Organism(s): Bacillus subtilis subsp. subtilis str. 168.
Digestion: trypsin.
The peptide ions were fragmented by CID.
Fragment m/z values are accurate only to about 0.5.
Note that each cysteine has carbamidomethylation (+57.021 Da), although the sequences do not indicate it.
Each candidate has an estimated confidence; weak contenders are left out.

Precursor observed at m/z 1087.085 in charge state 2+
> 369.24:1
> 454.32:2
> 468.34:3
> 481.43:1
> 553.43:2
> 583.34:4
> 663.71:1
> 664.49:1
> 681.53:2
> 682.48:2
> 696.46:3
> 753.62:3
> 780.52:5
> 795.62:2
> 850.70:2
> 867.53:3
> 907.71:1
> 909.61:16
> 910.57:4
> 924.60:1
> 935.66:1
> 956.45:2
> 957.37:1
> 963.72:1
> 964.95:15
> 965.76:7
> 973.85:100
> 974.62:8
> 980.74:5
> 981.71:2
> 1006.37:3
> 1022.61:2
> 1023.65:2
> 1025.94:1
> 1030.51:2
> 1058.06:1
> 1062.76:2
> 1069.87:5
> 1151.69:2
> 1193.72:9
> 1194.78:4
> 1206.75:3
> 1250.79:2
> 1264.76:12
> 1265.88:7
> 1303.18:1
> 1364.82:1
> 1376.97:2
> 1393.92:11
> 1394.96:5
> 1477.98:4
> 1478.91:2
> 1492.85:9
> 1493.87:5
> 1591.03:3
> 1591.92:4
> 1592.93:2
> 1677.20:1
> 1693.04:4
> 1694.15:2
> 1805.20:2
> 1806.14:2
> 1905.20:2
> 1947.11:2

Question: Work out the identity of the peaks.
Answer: 369.24 [y3], 468.34 [y4], 583.34 [y5], 664.49 [b7-NH3], 696.46 [y6], 780.52 [b8], 909.61 [y8 or b9], 973.85 [y19²⁺], 980.74 [b10], 981.71 [b10+i], 1022.61 [y9], 1023.65 [y9+i], 1151.69 [b12], 1193.72 [y11], 1194.78 [y11+i], 1264.76 [y12 or b13], 1393.92 [y13], 1394.96 [y13+i], 1477.98 [b15], 1478.91 [b15+i], 1492.85 [y14], 1493.87 [y14+i], 1591.03 [b16], 1591.92 [y15], 1592.93 [y15+i], 1693.04 [y16], 1694.15 [y16+i]

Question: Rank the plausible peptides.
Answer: NIPGVTVVEANGINVLDVVNH (99%)

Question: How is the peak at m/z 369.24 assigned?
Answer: At m/z 369.24 the ion is y3, which denotes the last 3 residues (VNH), charge 1+.

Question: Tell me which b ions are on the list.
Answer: b8, b10, b12, b15 and b16.

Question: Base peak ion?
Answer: The ion y19²⁺ accounts for m/z 973.85: the last 19 residues (PGVTVVEANGINVLDVVNH), charge 2+.